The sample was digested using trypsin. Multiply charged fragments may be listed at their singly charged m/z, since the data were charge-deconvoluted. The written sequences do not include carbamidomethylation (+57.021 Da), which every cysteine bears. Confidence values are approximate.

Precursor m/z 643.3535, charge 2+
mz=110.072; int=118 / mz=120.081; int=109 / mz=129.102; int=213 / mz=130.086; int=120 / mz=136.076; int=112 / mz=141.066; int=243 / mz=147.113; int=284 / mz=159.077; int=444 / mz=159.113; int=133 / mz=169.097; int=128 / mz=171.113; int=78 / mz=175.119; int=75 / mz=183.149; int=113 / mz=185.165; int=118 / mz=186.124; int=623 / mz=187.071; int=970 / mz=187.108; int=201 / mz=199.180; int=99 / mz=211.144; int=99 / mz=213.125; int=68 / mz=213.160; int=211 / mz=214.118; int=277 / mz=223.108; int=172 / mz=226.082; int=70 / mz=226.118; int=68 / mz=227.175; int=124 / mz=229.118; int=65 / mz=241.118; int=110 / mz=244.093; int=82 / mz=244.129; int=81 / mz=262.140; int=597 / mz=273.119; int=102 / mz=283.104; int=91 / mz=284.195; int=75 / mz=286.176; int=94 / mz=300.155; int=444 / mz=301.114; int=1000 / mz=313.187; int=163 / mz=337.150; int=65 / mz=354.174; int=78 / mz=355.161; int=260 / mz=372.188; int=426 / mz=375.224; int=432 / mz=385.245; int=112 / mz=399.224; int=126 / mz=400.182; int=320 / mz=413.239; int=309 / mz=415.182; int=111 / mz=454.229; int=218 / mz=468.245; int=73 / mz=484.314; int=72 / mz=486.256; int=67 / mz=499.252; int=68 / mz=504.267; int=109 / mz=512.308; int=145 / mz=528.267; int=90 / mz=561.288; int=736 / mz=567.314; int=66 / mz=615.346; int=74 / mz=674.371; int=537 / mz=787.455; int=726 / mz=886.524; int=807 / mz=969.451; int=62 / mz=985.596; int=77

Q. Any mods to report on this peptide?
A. Modifications to report: none.

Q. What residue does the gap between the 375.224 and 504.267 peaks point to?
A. A residue mass of 129.043, that of glutamate (E), matches the observed gap of 129.043.

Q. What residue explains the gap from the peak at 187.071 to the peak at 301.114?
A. A residue mass of 114.043, that of asparagine (N), matches the observed gap of 114.043.

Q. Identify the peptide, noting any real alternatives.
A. GENVVLLGEIDK
Match confidence: almost certain, 99%
Not ruled out: nothing close

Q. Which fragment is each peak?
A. 147.113 y1+ | 262.140 y2+ | 375.224 y3+ | 504.267 y4+ | 561.288 y5+ | 674.371 y6+ | 787.455 y7+ | 886.524 y8+ | 985.596 y9+ | 187.071 b2+ | 301.114 b3+ | 400.182 b4+ | 499.252 b5+ | 129.102 y1-H2O+ | 130.086 y1-NH3+ | 244.129 y2-H2O+ | 486.256 y4-H2O+ | 283.104 b3-H2O+ | 159.077 a2+ | 273.119 a3+ | 372.188 a4+ | 171.113 int LG | 185.165 int VL-CO | 186.124 int NV-CO | 199.180 int LL-CO | 213.160 int VL | 214.118 int NV | 226.082 int EN-H2O | 227.175 int LL | 229.118 int ID | 244.093 int EN | 284.195 int LLG | 300.155 int LGE | 313.187 int NVV | 413.239 int LLGE | 415.182 int GEID